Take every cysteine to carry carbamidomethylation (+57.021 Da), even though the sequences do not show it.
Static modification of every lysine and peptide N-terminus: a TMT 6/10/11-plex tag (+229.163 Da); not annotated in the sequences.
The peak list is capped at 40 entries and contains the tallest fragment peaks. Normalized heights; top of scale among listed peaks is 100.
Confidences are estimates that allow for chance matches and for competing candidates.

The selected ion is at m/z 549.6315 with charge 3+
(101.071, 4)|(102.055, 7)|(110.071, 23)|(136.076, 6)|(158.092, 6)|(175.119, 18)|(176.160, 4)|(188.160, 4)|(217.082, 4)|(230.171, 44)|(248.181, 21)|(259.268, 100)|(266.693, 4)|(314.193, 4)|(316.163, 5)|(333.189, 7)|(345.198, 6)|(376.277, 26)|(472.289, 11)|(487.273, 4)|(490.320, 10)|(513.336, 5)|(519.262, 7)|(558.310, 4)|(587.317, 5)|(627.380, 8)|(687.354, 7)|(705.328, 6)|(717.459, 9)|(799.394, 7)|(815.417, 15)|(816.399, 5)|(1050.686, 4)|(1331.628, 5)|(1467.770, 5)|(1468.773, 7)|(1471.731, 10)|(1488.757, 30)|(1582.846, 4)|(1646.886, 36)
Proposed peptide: EQAEENANKR [fairly high, 90%]
Chemical formula: C62[13C]8H117N19[15N]2O24 | Theoretical neutral mass: 1645.8789 Da | Explained intensity: 30% | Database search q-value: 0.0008 | Protein match: ATP-dependent protease ATPase subunit ClpY (clpY, P39778) | Location: 123-132 | Observed mass: 1645.873 Da
Peak assignments: 101.071 imm Q; 102.055 imm E; 158.092 y1-17; 175.119 y1; 230.171 tag ion; 266.693 y2(2+); 487.273 b2; 558.310 b3; 687.354 b4; 717.459 y4; 816.399 b5; 1646.886 precursor

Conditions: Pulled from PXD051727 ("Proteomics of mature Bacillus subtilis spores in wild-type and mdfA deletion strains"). The sample was prepared from Bacillus subtilis PY79. The sample: strain: PY79; material: mature spores; extract: high pH reversed-phase peptide fraction; fraction: 1. Protease: trypsin. Instrument for these spectra: Orbitrap Fusion.